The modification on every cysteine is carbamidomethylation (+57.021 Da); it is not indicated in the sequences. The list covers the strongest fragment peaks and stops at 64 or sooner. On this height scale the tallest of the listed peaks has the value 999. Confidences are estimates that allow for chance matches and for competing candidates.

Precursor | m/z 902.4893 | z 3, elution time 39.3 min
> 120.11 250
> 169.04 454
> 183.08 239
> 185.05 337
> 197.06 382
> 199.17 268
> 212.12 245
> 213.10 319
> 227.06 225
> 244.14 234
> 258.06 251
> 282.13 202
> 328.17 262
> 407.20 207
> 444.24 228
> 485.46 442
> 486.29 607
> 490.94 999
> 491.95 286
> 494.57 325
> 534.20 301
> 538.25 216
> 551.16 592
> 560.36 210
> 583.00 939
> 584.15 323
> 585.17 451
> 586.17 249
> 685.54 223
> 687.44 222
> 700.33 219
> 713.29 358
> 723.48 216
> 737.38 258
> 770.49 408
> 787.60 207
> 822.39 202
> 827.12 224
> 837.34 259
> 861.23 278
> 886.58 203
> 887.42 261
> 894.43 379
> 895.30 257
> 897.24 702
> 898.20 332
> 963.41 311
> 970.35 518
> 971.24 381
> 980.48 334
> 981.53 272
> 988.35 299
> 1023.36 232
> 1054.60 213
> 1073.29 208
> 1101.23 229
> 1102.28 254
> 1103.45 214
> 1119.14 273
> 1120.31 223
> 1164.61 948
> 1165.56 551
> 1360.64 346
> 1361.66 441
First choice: QDNVETEATMLIPVPSPIGGVIVIGR
Match probability: 99%
Modified residues: none
Elemental formula: C119H201N31O38S
Theoretical neutral mass: 2704.4470 Da
Bond coverage: 12 of 25
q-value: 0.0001
Protein match: DNA damage-binding protein 1 (pic, Q9XYZ5)
Organism: Drosophila melanogaster
Neutral mass: 2704.446 Da
Matched peaks:
mz,ion
227.06,b2-NH3
244.14,b2
328.17,y3-NH3
444.24,y4
490.94,y10(2+)
534.20,y11(2+)
560.36,b10(2+)
583.00,y12(2+)
713.29,y7
737.38,y15(2+)
770.49,y8
887.42,b8
970.35,b9-H2O
971.24,b9-H2O 13C
980.48,y10
988.35,b9
1101.23,b10-H2O
1102.28,b10-NH3
1103.45,b10-NH3 13C
1164.61,y12
1165.56,y12 13C
1360.64,y14

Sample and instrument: Organisms in this study: Drosophila melanogaster and Homo sapiens. Experimental condition: strain: S2. Protease used: trypsin. Spectrometer: Orbitrap Fusion. Fragment tolerance: 0.5 m/z.